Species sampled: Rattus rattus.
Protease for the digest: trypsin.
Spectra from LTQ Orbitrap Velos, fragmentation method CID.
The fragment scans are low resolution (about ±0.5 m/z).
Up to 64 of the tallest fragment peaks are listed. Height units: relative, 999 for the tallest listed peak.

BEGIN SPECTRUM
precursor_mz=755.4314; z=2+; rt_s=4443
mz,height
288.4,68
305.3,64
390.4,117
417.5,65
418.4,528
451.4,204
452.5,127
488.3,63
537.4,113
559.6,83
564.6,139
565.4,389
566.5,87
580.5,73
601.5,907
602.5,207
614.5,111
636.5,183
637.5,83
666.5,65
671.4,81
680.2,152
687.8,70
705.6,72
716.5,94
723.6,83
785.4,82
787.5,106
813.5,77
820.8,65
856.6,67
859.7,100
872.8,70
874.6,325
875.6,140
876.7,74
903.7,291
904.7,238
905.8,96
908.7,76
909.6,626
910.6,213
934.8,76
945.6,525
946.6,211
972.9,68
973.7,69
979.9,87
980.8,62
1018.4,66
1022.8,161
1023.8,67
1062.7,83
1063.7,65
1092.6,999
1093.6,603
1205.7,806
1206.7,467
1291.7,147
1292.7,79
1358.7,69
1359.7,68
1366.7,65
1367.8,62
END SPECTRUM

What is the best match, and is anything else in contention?
(itraq8)-LFASADIALER, confident, 99%

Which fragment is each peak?
390.4 → a1+
417.5 → y3+
418.4 → b1+
488.3 → y4+
537.4 → a2+
565.4 → b2+
566.5 → b2+ isotope
601.5 → y5+
602.5 → y5+ isotope
636.5 → b3+
637.5 → b3+ isotope
705.6 → b4-H2O+
716.5 → y6+
723.6 → b4+
787.5 → y7+
856.6 → y8-H2O+
874.6 → y8+
875.6 → y8+ isotope
909.6 → b6+
910.6 → b6+ isotope
945.6 → y9+
946.6 → y9+ isotope
1022.8 → b7+
1023.8 → b7+ isotope
1092.6 → y10+

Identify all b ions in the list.
b1, b2, b3, b4, b6 and b7.

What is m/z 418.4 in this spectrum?
m/z 418.4 represents b1+, namely the first residue (L), charge 1+.

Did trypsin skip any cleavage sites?
Missed sites: 0.